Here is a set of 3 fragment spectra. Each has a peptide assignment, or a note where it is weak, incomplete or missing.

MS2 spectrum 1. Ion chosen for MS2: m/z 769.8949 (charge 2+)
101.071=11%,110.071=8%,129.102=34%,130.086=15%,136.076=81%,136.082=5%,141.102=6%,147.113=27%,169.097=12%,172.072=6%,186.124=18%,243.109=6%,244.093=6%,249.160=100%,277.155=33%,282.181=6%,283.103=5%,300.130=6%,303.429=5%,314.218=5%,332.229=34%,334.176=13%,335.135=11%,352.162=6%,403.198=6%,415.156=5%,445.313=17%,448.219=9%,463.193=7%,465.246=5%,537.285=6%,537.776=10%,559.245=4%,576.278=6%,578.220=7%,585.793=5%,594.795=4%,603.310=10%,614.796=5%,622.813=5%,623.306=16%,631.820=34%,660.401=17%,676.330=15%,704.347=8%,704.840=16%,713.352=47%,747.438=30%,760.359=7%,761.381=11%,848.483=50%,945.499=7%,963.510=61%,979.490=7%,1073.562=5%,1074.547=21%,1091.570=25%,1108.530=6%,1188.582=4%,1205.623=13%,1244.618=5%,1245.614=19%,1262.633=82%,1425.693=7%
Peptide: IYGNQDTSSQLK[+57.0215]K
Posterior probability: 90%
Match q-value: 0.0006
Annotated peaks:
101.071=11% imm(Q),110.071=8% unknown,129.102=34% y1-H2O,130.086=15% y1-NH3,136.076=81% imm(Y),136.082=5% unknown,141.102=6% unknown,147.113=27% y1,169.097=12% unknown,172.072=6% GN internal,186.124=18% unknown,243.109=6% NQ internal,244.093=6% QD internal,249.160=100% a2,277.155=33% b2,282.181=6% unknown,283.103=5% unknown,300.130=6% GNQ internal,303.429=5% unknown,314.218=5% y2-H2O,332.229=34% y2,334.176=13% b3,335.135=11% YGN internal,352.162=6% unknown,403.198=6% unknown,415.156=5% GNQD internal,445.313=17% y3,448.219=9% b4,463.193=7% YGNQ internal,465.246=5% unknown,537.285=6% y9-H2O++,537.776=10% y9-NH3++,559.245=4% b5-NH3,576.278=6% b5,578.220=7% unknown,585.793=5% unknown,594.795=4% y10-NH3++,603.310=10% y10++,614.796=5% unknown,622.813=5% y11-H2O++,623.306=16% y11-NH3++,631.820=34% y11++,660.401=17% y5,676.330=15% unknown,704.347=8% y12-H2O++,704.840=16% y12-NH3++,713.352=47% y12++,747.438=30% y6,760.359=7% unknown,761.381=11% precursor-NH3++,848.483=50% y7,945.499=7% y8-H2O,963.510=61% y8,979.490=7% unknown,1073.562=5% y9-H2O,1074.547=21% y9-NH3,1091.570=25% y9,1108.530=6% unknown,1188.582=4% y10-NH3,1205.623=13% unknown,1244.618=5% y11-H2O,1245.614=19% y11-NH3,1262.633=82% y11,1425.693=7% y12

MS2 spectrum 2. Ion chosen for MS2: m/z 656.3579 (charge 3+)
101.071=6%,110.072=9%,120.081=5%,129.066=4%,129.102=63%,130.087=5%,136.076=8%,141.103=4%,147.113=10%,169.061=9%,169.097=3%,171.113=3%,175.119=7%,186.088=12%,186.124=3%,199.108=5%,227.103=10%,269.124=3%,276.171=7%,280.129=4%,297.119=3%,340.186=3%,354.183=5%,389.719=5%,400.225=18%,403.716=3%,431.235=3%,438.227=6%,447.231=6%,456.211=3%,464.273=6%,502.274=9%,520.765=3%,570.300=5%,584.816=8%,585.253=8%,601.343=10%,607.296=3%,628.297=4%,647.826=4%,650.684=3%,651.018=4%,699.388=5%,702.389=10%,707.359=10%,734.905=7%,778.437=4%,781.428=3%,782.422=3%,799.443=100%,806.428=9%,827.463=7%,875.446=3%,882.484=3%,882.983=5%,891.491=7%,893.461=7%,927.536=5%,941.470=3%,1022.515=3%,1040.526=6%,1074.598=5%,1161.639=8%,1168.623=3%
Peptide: GQQK[+57.0215]AHVSFKPTVAQQR
Posterior probability: 90%
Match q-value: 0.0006
Annotated peaks:
101.071=6% imm(Q),110.072=9% imm(H),120.081=5% imm(F),129.066=4% unknown,129.102=63% unknown,130.087=5% unknown,136.076=8% unknown,141.103=4% unknown,147.113=10% unknown,169.061=9% b2-NH3,169.097=3% unknown,171.113=3% VA internal,175.119=7% y1,186.088=12% b2,186.124=3% unknown,199.108=5% PT internal,227.103=10% unknown,269.124=3% unknown,276.171=7% FK internal,280.129=4% unknown,297.119=3% b3-NH3,340.186=3% unknown,354.183=5% b6++,389.719=5% unknown,400.225=18% y7++,403.716=3% b7++,431.235=3% y3,438.227=6% b8-H2O++,447.231=6% b8++,456.211=3% unknown,464.273=6% y8++,502.274=9% y4,520.765=3% b9++,570.300=5% b5,584.816=8% b10++,585.253=8% unknown,601.343=10% y5,607.296=3% unknown,628.297=4% unknown,647.826=4% unknown,650.684=3% precursor-NH3+++,651.018=4% precursor-NH3+++ iso1,699.388=5% y12++,702.389=10% y6,707.359=10% b6,734.905=7% y13++,778.437=4% a7,781.428=3% y7-H2O,782.422=3% y7-NH3,799.443=100% y7,806.428=9% b7,827.463=7% y14++,875.446=3% b8-H2O,882.484=3% y15-H2O++,882.983=5% y15-NH3++,891.491=7% y15++,893.461=7% b8,927.536=5% y8,941.470=3% unknown,1022.515=3% b9-H2O,1040.526=6% b9,1074.598=5% y9,1161.639=8% y10,1168.623=3% b10

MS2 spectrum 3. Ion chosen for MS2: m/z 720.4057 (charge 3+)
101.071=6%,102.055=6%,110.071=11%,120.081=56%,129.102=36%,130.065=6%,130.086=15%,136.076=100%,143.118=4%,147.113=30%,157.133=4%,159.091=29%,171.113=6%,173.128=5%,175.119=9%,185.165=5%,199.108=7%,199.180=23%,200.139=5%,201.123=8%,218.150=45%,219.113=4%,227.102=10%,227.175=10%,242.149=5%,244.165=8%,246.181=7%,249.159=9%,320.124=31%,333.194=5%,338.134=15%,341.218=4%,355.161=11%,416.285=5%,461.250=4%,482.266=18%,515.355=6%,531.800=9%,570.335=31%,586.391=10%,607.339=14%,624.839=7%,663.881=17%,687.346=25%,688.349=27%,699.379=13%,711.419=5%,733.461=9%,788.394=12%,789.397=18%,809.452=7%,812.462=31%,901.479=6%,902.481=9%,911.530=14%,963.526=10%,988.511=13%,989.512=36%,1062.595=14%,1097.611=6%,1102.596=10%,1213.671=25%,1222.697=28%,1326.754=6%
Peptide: [+57.0215]-LAKHLEVDVWVIEPQGLR
Posterior probability: 35%
Could also be: LAK[+57.0215]HLEVDVWVIEPQGLR [30%]; LAKH[+57.0215]LEVDVWVIEPQGLR [10%]
Localization is not certain.
Annotated peaks under the best match:
101.071=6% imm(Q),102.055=6% imm(E),110.071=11% imm(H),120.081=56% unknown,129.102=36% unknown,130.065=6% unknown,130.086=15% unknown,136.076=100% unknown,143.118=4% a1,147.113=30% unknown,157.133=4% unknown,159.091=29% imm(W),171.113=6% b1,173.128=5% unknown,175.119=9% y1,185.165=5% unknown,199.108=7% unknown,199.180=23% unknown,200.139=5% unknown,201.123=8% unknown,218.150=45% unknown,219.113=4% unknown,227.102=10% unknown,227.175=10% unknown,242.149=5% b2,244.165=8% unknown,246.181=7% unknown,249.159=9% unknown,320.124=31% unknown,333.194=5% unknown,338.134=15% unknown,341.218=4% unknown,355.161=11% EPQ internal,416.285=5% unknown,461.250=4% unknown,482.266=18% b8++,515.355=6% unknown,531.800=9% b9++,570.335=31% y5,586.391=10% unknown,607.339=14% unknown,624.839=7% b10++,663.881=17% unknown,687.346=25% unknown,688.349=27% unknown,699.379=13% y6,711.419=5% unknown,733.461=9% unknown,788.394=12% unknown,789.397=18% unknown,809.452=7% unknown,812.462=31% y7,901.479=6% unknown,902.481=9% unknown,911.530=14% y8,963.526=10% b8,988.511=13% unknown,989.512=36% unknown,1062.595=14% b9,1097.611=6% y9,1102.596=10% unknown,1213.671=25% unknown,1222.697=28% unknown,1326.754=6% unknown

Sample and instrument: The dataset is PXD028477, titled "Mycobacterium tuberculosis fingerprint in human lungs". Species listed for the study: Homo sapiens and Mycobacterium tuberculosis H37Rv. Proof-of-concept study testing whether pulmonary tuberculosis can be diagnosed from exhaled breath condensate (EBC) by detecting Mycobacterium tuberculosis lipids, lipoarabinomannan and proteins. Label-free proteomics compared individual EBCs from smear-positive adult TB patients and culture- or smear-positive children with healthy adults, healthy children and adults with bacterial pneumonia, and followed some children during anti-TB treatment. Experimental condition: material: exhaled breath condensate; extract: total protein, trypsin digest. Digestion protease: trypsin. For these measurements the instrument was Q Exactive HF-X.